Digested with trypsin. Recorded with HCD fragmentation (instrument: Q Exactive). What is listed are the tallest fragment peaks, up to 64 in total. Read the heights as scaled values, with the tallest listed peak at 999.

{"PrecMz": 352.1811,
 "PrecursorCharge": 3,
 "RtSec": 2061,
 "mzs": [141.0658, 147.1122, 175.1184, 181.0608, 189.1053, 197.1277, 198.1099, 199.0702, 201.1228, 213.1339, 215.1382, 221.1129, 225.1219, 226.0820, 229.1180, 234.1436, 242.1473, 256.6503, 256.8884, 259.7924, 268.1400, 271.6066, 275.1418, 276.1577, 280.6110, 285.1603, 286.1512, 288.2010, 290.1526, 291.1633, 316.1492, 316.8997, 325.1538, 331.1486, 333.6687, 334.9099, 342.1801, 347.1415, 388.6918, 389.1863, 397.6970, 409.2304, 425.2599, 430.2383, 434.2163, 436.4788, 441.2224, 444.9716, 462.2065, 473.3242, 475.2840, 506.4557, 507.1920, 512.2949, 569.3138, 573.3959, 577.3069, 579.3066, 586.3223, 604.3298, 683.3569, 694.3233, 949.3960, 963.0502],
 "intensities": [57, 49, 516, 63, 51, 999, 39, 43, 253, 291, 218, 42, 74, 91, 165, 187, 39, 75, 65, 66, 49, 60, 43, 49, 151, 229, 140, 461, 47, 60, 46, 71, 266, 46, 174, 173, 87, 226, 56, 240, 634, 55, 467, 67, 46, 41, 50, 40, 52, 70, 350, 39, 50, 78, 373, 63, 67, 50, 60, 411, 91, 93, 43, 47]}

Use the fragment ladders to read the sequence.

The precursor appears at m/z 352.1811 with charge 3+; its neutral mass is 1053.521 Da.

From the C-terminus, the y series, with water plus one proton (19.018) as its origin:
y1 175.1184: +156.1006 = R
y2 288.2010: +113.0826 = L/I
y3 425.2599: +137.0589 = H
y4 512.2949: +87.0350 = S
y5 569.3138: +57.0189 = G
y6 683.3569: +114.0431 = N
From: last y ion; to: whole peptide (MH+); difference: 371.17 = a stretch that the mass alone does not identify

From these steps alone: [gap 371.17]NGSHLR. Read L as L or I.

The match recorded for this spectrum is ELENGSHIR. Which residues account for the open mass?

371.17 Da is ELE, whose residues add up to 371.169.
Its calculated mass is 1053.520 Da, and the precursor gives 1053.521.

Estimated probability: 0.99
Fragment annotation:
y1 175.1184
y3++ 213.1339
a2 215.1382
b2-H2O 225.1219
y4++ 256.6503
y5-H2O++ 276.1577
y5++ 285.1603
y2 288.2010
y6-NH3++ 333.6687
y6++ 342.1801
y7-H2O++ 397.6970
y3 425.2599
y4 512.2949
y5 569.3138
y6 683.3569